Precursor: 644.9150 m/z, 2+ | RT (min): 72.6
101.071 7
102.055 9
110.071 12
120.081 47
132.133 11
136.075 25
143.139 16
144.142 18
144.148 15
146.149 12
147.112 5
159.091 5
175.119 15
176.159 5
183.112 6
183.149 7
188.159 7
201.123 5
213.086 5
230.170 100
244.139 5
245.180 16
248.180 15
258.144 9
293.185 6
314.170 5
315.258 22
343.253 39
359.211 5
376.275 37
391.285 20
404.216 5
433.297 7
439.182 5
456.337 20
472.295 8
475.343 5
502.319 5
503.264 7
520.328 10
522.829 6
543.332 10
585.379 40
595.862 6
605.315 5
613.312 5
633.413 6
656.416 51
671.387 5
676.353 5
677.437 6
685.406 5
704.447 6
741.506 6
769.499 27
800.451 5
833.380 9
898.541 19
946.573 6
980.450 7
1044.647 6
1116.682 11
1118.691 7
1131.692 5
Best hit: (+229.16)-LLEAGSLK(+229.16) [fair, 80%] or (+229.16)-LAELLSGK(+229.16) [speculative, 15%]
Observed mass: 1287.815 Da
Peak identities under the best match: cleaved tag = 230.170, b4 = 656.416, b3 = 585.379, b1 = 343.253, y1 = 376.275, a1 = 315.258, b2 = 456.337, internal GSL = 258.144, Imm-E = 102.055, y7 = 946.573, y5 = 704.447, y4 = 633.413, internal LEA = 314.170

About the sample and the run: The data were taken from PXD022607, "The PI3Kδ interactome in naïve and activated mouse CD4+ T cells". This one is from Mus musculus. Sample details: material: CD4+ T cell blasts; extract: streptavidin affinity purification; mixed: p110δ-AviTag vs control pull-down, unstimulated vs TCR-stimulated. Digestion of the proteins employed trypsin. Fragmentation: HCD; instrument: Q Exactive Plus.